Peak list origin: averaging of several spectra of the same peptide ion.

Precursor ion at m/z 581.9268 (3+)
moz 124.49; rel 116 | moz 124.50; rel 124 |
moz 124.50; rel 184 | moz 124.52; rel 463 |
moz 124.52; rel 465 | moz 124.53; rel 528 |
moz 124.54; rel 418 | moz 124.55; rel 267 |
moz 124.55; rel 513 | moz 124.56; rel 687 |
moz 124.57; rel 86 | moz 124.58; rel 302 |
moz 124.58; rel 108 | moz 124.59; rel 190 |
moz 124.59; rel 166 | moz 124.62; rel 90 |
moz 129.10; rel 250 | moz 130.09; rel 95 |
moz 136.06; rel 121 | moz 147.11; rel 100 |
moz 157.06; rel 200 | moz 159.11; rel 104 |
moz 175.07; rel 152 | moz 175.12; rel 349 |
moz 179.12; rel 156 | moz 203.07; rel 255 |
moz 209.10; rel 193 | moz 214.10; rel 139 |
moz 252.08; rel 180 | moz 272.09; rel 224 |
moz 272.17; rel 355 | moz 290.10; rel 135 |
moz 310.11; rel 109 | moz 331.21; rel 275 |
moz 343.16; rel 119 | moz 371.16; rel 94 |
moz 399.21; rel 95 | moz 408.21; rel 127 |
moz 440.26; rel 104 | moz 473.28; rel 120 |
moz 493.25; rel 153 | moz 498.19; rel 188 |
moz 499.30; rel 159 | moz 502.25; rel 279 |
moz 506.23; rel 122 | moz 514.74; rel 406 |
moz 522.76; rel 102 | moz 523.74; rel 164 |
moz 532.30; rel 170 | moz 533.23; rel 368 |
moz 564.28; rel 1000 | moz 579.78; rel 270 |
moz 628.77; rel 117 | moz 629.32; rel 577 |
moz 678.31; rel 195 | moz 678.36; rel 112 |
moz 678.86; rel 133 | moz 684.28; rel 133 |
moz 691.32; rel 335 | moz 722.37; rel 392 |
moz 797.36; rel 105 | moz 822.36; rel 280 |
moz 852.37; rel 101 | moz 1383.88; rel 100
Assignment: SDSVVNS[+79.9663]GSRSDLNAR
Reliability: uncertain, 40%
Could also be: SDSVVNSGSRS[+79.9663]DLNAR, outside chance, 30%; SDSVVNSGS[+79.9663]RSDLNAR, outside chance, 15%
Assignments (first sequence): a2 (175.07) | y1 (175.12) | b2 (203.07) | b3-H2O (272.09) | b3 (290.10) | int DLN (343.16) | b4-H2O (371.16) | y4 (473.28) | y10-H3PO4^2 (522.76) | y11-H3PO4^2 (579.78) | y11^2 (628.77) | y12-H3PO4^2 (629.32) | y12^2 (678.31) | b13-NH3^2 (684.28) | y14-H3PO4^2 (722.37)

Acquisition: The sample was obtained from Escherichia coli. These are HCD spectra.